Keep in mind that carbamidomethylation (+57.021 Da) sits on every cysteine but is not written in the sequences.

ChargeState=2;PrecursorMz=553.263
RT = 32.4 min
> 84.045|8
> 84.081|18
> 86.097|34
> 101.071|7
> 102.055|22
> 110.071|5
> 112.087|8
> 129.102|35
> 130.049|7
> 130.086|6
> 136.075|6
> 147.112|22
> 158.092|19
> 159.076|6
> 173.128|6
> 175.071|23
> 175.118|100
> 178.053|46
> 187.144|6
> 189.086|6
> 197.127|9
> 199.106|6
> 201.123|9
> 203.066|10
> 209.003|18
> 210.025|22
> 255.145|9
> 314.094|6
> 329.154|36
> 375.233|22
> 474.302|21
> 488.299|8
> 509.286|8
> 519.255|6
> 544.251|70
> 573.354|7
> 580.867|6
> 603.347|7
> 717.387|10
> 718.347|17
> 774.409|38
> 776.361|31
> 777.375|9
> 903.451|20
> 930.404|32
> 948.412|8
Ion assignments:
imm(E-H2O): 84.045
imm(L/I): 86.097
imm(E): 102.055
imm(R-NH3): 112.087
y1-NH3: 158.092
internal SL-CO: 173.128
a2: 175.071
y1: 175.118
internal SL: 201.123
b2: 203.066
b3-H2O: 314.094
y3: 375.233
y4: 474.302
parent-H2O^2+: 544.251
y5: 603.347
y6: 717.387
y7: 774.409
y8: 903.451
Candidate sequences:
1. DSEGNEVSLR - firm, 99%
Elemental formula: C43H72N14O20 | Share of listed intensity explained: 52% | Bond coverage: 7 of 9 | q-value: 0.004 | From protein: thioredoxin-dependent peroxiredoxin (RAM_39565, A0A9R0UD11) | Residues: 18-27 | Organism: Amycolatopsis mediterranei | Observed mass: 1104.511 Da | Cleavage: one end was not made by the enzyme

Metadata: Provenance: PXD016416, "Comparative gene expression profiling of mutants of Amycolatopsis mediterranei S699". The sample was obtained from Amycolatopsis mediterranei S699. The sample: material: cells. Proteolytic enzyme: trypsin. Acquired on Q Exactive.